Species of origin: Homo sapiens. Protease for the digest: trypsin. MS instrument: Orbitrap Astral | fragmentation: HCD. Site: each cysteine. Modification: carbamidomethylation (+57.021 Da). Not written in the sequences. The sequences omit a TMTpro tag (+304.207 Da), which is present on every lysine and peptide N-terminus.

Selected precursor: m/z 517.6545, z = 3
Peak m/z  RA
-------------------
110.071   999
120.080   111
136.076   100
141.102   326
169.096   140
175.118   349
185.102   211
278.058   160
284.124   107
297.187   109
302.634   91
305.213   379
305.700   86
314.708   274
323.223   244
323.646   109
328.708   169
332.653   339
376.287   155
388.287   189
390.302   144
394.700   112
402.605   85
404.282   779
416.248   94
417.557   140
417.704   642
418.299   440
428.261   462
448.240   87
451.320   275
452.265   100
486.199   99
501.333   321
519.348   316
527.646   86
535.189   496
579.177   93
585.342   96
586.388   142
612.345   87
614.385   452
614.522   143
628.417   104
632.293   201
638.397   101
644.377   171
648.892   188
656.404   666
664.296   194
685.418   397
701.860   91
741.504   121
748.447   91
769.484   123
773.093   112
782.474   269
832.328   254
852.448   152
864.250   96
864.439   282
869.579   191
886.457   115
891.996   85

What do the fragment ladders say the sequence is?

The neutral mass is 1549.942 Da for the 3+ precursor at m/z 517.6545.

y series, reading in from the C-terminus, initial value water plus a proton (19.018):
y1 451.320: +432.302 = K(+304.21)
y2 614.385: +163.065 = Y
y3 685.418: +71.033 = A
y4 782.474: +97.056 = P
Step from the last y ion to MH+: 768.47 = an unassigned stretch

b series | from N-terminus | start H+ (1.007):
b1 418.299: +417.292 = L/I with the terminal +304.21
b2 519.348: +101.049 = T
b3 656.404: +137.056 = H
b4 769.484: +113.080 = L/I

The peptide assignment is LTHIPAYK, for which the calculated mass is 1549.948 Da. Caveat: nothing in these steps tells L from I.

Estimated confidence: near certain, 99%
Identified fragments: imm. H at 110.07 | imm. Y at 136.08 | cleaved tag at 305.21 | b3++ at 328.71 | a1 at 390.30 | b1 at 418.30 | y1 at 451.32 | b2-H2O at 501.33 | b2 at 519.35 | y2 at 614.39 | a3 at 628.42 | b3-H2O at 638.40 | b3 at 656.40 | y3 at 685.42 | b4 at 769.48 | y4 at 782.47